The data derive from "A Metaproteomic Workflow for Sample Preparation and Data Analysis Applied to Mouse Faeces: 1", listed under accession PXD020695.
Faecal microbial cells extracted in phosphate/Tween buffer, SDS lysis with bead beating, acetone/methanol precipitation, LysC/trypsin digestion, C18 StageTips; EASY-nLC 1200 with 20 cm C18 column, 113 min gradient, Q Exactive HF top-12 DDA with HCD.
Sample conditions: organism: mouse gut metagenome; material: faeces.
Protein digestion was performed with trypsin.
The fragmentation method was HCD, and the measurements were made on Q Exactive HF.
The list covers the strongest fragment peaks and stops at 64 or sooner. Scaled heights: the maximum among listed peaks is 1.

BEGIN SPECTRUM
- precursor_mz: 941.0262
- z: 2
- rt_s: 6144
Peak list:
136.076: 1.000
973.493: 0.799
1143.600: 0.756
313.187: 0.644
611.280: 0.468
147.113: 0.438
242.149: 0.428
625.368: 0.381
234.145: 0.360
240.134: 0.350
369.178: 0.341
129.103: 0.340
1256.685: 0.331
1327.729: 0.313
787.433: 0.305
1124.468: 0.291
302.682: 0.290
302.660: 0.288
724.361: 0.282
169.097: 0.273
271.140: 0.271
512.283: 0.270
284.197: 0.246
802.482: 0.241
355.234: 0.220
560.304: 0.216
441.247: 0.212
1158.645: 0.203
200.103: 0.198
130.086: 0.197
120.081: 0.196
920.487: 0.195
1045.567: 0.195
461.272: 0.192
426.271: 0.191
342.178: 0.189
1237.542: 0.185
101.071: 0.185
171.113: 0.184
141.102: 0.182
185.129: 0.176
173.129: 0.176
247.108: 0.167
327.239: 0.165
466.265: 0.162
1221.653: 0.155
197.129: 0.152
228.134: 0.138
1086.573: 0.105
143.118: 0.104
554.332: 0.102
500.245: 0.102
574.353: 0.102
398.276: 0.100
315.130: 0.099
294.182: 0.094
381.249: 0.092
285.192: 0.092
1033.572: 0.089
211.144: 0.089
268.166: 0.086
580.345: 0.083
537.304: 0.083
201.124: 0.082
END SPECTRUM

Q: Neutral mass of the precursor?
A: Subtract 1.00728 from the m/z and multiply the result by 2: 1880.038 Da.

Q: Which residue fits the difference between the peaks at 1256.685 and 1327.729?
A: The gap amounts to 71.044; the matching residue is alanine (A) at residue mass 71.037.

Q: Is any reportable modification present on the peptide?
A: Negative.

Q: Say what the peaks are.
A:
101.071	imm Q
129.103	y1-H2O
130.086	y1-NH3
143.118	a2
147.113	y1
171.113	b2
228.134	internal GLG
242.149	internal GIA
271.140	internal AAQ
284.197	b3
313.187	internal QAL
315.130	internal NEA
327.239	a4
342.178	internal AAQA
355.234	b4
398.276	a5
426.271	b5
537.304	b6-NH3
554.332	b6
560.304	y5
625.368	b7
787.433	y8
973.493	y10
1086.573	y11
1143.600	y12
1256.685	y13
1327.729	y14

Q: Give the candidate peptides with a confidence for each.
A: IGIAAQALGLGEGAVNEAVK - 99%

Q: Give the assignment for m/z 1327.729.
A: The identity of the m/z 1327.729 peak is y14: the last 14 residues (ALGLGEGAVNEAVK), charge 1+.

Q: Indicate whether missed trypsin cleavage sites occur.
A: None were missed.

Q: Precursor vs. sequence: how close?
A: With a calculated m/z of 941.0256, the error comes to +0.6 ppm.

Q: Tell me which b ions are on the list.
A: b2, b3, b4, b5, b6 and b7.